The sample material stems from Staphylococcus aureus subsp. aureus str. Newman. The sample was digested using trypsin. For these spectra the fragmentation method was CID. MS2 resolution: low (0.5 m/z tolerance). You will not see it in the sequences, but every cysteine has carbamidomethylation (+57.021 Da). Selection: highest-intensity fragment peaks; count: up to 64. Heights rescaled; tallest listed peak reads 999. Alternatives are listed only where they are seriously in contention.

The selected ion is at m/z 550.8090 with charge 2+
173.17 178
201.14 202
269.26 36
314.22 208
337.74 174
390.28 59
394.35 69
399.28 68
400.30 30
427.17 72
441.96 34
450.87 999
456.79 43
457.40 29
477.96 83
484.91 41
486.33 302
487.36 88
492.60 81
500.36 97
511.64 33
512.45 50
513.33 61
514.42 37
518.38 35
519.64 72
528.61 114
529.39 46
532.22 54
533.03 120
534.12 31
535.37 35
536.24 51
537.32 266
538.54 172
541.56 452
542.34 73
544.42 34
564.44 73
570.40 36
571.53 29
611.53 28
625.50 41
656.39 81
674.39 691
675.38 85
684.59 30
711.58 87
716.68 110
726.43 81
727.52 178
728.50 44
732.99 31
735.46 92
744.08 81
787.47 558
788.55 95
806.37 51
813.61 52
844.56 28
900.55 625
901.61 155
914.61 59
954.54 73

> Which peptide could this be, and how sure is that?
  TVIIHFNEK (99%)

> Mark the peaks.
450.87 = y7^2 | 674.39 = y5 | 900.55 = y7 | 787.47 = y6 | 541.56 = precursor-H2O^2 | 537.32 = y4 | 314.22 = b3 | 201.14 = b2 | 173.17 = a2 | 337.74 = y5^2 | 901.61 = y7+i | 500.36 = y8^2 | 788.55 = y6+i | 711.58 = b6 | 675.38 = y5+i | 477.96 = b8^2 | 656.39 = y5-H2O | 564.44 = b5 | 954.54 = b8 | 394.35 = y6^2 | 390.28 = y3 | 269.26 = y4^2

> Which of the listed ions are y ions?
y3, y4, y5, y6, y7 and y8.

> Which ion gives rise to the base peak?
The peak at m/z 450.87 comes from y7^2, that is, the last 7 residues (IIHFNEK), charge 2+.